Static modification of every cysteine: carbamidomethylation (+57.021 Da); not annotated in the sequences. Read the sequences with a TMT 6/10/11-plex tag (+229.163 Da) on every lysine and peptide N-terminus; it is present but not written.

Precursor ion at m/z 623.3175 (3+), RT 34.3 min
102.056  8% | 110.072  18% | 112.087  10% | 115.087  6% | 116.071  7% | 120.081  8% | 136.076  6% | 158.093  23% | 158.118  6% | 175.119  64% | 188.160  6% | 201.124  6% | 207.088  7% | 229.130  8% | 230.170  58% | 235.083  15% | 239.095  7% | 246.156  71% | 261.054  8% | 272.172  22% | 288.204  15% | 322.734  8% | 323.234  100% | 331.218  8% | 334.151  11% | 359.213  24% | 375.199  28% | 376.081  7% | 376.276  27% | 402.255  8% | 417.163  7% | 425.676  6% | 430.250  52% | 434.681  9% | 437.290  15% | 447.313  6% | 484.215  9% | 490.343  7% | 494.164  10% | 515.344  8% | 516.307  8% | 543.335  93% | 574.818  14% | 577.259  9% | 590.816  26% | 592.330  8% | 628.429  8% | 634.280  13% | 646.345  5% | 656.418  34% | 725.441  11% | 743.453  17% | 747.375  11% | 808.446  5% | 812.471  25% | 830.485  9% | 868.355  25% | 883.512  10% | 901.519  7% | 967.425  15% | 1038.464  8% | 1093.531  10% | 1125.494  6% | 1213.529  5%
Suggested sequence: EALLSSAVD(-18.01)HGSDEAR
Estimated confidence: 0.90
Modifications: dehydration on D9; Error: +1.7 ppm; Bond coverage: 13 of 15; Source protein: T-complex protein 1 subunit beta (Cct2, P80314); Organism: Mus musculus; Order taken from the database: D9-H10, S12-D13
Interpreted peaks:
- 175.119: y1
- 246.156: y2
- 375.199: y3
- 577.259: y5
- 634.280: y6
- 868.355: y8
- 434.681: y8++
- 967.425: y9
- 484.215: y9++
- 1038.464: y10
- 1125.494: y11
- 359.213: b1
- 430.250: b2
- 543.335: b3
- 656.418: b4
- 743.453: b5
- 830.485: b6
- 901.519: b7
- 646.345: b11++
- 747.375: b13++
- 158.093: y1-NH3
- 229.130: y2-NH3
- 425.676: y8-H2O++
- 725.441: b5-H2O
- 812.471: b6-H2O
- 883.512: b7-H2O
- 331.218: a1
- 402.255: a2
- 515.344: a3
- 628.429: a4
- 201.124: int. LS
- 207.088: int. D(-18.01)H-CO
- 235.083: int. D(-18.01)H
- 334.151: int. VD(-18.01)H
- 102.056: immonium E
- 110.072: immonium H
- 112.087: immonium R-NH3
- 230.170: intact tag

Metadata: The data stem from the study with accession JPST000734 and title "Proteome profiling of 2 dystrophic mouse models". The sample is from Mus musculus. Sample conditions: strain: C57BL/6 background; material: tibialis anterior muscle; health: mixed: healthy and Duchenne muscular dystrophy models; multiplexed genotypes: wild type, mdx, mdx52 (3 mice each); fraction: IEF fraction 29. Protein cleavage by trypsin. Recorded with HCD fragmentation (instrument: Q Exactive).